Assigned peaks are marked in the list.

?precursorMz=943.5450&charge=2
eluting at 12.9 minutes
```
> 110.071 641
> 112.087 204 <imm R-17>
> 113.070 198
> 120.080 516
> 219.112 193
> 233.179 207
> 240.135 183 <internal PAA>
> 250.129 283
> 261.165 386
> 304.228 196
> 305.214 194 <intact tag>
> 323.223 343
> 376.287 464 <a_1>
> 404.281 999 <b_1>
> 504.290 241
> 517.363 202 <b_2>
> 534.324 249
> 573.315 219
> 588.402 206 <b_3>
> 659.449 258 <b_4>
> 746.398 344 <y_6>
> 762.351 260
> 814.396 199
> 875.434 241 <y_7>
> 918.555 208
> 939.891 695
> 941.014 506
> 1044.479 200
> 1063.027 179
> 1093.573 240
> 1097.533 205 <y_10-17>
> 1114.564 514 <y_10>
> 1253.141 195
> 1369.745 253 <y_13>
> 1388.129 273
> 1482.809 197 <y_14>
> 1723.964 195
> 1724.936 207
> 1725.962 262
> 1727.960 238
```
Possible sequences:
1) [TMTpro]-VLAALPAAELVQAC[Carbamidomethyl]R (99%)
Modified residues: a TMTpro tag on the N-terminus and carbamidomethylation on C14
Elemental formula: C77[13C]7H145N21[15N]2O23S
Calculated mass: 1885.0780 Da
Share of listed intensity explained: 37%
Bonds covered: 7 of 14
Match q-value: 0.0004
Source protein: F-box only protein 2 (FBXO2, Q9UK22)
Organism: Homo sapiens
Order not shown by the fragments: P6-A8, L10-R15

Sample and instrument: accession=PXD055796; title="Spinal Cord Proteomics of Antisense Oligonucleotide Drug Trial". The sample comes from Homo sapiens. Sample conditions: run type: fraction series; material: spinal cord tissue; extract: high-pH reversed-phase peptide fraction; fraction: 28. Protease used: trypsin. Mass spectrometer Orbitrap Astral, fragmentation HCD.